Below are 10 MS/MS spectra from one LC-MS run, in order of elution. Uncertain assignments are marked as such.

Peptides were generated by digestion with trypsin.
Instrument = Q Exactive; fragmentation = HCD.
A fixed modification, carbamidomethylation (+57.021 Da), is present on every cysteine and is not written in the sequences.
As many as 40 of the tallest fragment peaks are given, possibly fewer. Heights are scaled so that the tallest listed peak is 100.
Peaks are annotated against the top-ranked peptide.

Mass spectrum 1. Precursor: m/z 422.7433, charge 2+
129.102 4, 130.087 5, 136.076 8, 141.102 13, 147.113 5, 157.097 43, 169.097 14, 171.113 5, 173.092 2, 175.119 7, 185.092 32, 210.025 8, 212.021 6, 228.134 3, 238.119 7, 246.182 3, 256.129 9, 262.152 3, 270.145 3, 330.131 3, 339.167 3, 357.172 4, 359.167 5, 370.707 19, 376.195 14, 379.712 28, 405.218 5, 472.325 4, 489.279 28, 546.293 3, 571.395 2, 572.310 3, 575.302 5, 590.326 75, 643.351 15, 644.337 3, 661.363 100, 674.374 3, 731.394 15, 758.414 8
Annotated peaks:
y1 +K	147.11
y2 +V	246.18
y5 +AEE	575.30
y6 +V	674.37
y7 +G	731.39
b2 +IG	171.11
y1-18	129.10
y1-17	130.09
Assignment: IGVAEEVK - 90%
Measured neutral mass: 843.472 Da

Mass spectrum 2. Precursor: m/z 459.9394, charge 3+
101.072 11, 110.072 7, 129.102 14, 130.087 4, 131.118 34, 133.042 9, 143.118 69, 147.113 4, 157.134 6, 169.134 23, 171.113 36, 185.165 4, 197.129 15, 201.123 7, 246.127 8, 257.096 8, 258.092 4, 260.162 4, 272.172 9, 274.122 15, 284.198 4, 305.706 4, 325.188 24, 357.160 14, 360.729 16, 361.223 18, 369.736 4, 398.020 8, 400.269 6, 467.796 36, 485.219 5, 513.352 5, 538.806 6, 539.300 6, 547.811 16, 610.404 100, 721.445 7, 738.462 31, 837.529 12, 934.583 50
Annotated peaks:
y2 +PR	272.17
y3 +K	400.27
y4 +I	513.35
y5 +P	610.40
y5^2+	305.71
y6 +Q	738.46
y6^2+	369.74
y7 +V	837.53
y8 +P	934.58
y8^2+	467.80
y9^2+ +C	547.81
b2 +AV	171.11
b3 +L	284.20
y6-17^2+	361.22
y9-17^2+	539.30
a2	143.12
PV-28 internal	169.13
PV internal	197.13
LC-28 internal	246.13
CP internal	258.09
LC internal	274.12
PVQ internal	325.19
CPV internal	357.16
CPVQ internal	485.22
imm(Q)	101.07
imm(C(cam))	133.04
Assignment: AVLCPVQPIKPR - 99%
Measured neutral mass: 1376.796 Da

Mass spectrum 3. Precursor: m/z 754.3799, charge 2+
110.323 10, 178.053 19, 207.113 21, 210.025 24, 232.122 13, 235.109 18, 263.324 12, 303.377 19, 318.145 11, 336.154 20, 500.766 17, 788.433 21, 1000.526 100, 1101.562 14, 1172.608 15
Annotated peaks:
y6	788.43
y8 +PD	1000.53
y8^2+	500.77
y9 +T	1101.56
y10 +A	1172.61
b2 +AY	235.11
b3 +T	336.15
b3-18	318.15
a2	207.11
Assignment: AYTATPDTVHYLR - 90%
Measured neutral mass: 1506.745 Da

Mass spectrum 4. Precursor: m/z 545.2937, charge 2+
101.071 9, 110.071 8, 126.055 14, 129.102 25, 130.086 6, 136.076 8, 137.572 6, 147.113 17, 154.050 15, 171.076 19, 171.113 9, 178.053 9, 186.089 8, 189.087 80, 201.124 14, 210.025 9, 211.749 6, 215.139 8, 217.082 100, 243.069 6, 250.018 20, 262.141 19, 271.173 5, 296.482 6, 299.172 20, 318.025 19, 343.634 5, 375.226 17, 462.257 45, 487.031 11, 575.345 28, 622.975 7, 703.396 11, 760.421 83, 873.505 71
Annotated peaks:
y1 +K	147.11
y2 +D	262.14
y3 +L	375.23
y4 +S	462.26
y5 +I	575.35
y6 +Q	703.40
y7 +G	760.42
y8 +L	873.51
b2 +SE	217.08
y1-18	129.10
y1-17	130.09
a2	189.09
LG internal	171.11
GQ internal	186.09
IS internal	201.12
LGQ internal	299.17
imm(Q)	101.07
Assignment: SELGQISLDK - 70% / SEIGQISLDK - 30%
Measured neutral mass: 1088.573 Da

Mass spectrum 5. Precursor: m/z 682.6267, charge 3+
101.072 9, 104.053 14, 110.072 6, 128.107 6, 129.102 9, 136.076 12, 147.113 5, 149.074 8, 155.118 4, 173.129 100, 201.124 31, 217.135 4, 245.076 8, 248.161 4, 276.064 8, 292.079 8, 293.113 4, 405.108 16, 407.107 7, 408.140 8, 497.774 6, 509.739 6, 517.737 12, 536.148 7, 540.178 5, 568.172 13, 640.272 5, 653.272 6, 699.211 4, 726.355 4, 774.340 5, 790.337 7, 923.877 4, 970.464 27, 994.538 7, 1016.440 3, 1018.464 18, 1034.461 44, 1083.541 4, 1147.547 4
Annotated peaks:
y1 +K	147.11
y2 +T	248.16
y6	790.34
y8 +PF	1034.46
y8^2+	517.74
y9 +I	1147.55
b2 +TV	201.12
y1-18	129.10
y8-64	970.46
y9-64	1083.54
a2	173.13
DE internal	245.08
CD internal	276.06
MC internal	292.08
EY internal	293.11
CDE internal	405.11
MCD internal	407.11
DEY internal	408.14
MCDE internal	536.15
CDEY internal	568.17
PFHEE internal	640.27
imm(M)	104.05
imm(H)	110.07
imm(Y)	136.08
Assignment: TVMCDEYIPFHEEM(ox)TK - 90%
Measured neutral mass: 2044.858 Da

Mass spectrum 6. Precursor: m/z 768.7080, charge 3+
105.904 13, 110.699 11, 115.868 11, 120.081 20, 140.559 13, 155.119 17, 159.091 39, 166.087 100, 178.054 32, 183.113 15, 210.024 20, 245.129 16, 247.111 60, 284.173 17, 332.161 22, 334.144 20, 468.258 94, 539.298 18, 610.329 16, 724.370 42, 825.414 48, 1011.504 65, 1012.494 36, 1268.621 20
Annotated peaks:
y2 +HK	284.17
y4 +PS	468.26
y5 +A	539.30
y6 +A	610.33
y7 +N	724.37
y8 +T	825.41
y9 +W	1011.50
y12 +SAV	1268.62
b2 +VM(ox)	247.11
b3 +S	334.14
b2-64	183.11
PF internal	245.13
SPF internal	332.16
imm(F)	120.08
imm(W)	159.09
Assignment: VM(ox)SPFLSNGSSAVWTNAAPSHK - 90%
Measured neutral mass: 2303.102 Da

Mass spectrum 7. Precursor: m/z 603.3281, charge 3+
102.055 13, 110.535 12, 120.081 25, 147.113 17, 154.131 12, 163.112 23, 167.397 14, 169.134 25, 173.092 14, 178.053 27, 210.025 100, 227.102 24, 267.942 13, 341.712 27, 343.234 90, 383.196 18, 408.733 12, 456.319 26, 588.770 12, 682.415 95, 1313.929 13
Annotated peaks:
y1 +K	147.11
y3 +PV	343.23
y4 +I	456.32
y6 +PE	682.42
y6^2+	341.71
a1	102.06
a2	173.09
PE internal	227.10
PVAD internal	383.20
Assignment: EAPVADTTEIVPEIPVK - 90%
Measured neutral mass: 1806.962 Da

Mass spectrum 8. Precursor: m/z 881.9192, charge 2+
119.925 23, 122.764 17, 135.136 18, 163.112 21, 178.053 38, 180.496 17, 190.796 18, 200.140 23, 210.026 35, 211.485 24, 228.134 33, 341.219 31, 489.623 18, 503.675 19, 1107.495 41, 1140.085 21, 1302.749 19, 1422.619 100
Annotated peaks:
y12	1422.62
b2 +QV	228.13
b3 +L	341.22
a2	200.14
Assignment: QVLHFCALGSDEMQK - 60%
Measured neutral mass: 1761.824 Da

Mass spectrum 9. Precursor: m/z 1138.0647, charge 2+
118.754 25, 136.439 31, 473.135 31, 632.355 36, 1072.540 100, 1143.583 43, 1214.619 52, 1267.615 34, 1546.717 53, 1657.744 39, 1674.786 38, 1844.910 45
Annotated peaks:
y6	632.36
y10	1072.54
y11 +A	1143.58
y12 +A	1214.62
y15 +CTA	1546.72
y16 +Q	1674.79
y18 +GL	1844.91
y16-17	1657.74
Assignment: APVYGLQCTAAAPLDDMAALAR - 90%
Measured neutral mass: 2274.115 Da

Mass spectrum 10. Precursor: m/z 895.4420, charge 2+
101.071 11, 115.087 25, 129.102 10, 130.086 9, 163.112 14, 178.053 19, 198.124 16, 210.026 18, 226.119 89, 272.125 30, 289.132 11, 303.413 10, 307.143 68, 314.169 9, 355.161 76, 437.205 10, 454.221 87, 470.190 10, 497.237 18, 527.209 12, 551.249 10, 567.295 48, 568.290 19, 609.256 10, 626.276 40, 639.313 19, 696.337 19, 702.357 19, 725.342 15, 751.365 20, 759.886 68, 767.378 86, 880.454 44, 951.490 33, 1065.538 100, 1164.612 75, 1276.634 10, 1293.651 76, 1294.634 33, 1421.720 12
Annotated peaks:
y2 +CK	307.14
y4 +LF	567.30
y5 +E	696.34
y6 +A	767.38
y7 +I	880.45
y8 +A	951.49
y9 +N	1065.54
y10 +V	1164.61
y11 +E	1293.65
y12 +Q	1421.72
y13^2+ +P	759.89
b3 +VGD	272.13
b5 +PQ	497.24
b6 +E	626.28
b7 +V	725.34
y1-17	130.09
y2-18	289.13
y11-17	1276.63
y12-18^2+	702.36
y13-17^2+	751.37
b6-17	609.26
a2	129.10
PQ-28 internal	198.12
PQ internal	226.12
IAE internal	314.17
PQE internal	355.16
DPQE internal	470.19
PQEVNA internal	639.31
imm(Q)	101.07
Assignment: VGDPQEVNAIAELFCK - 99%
Measured neutral mass: 1788.869 Da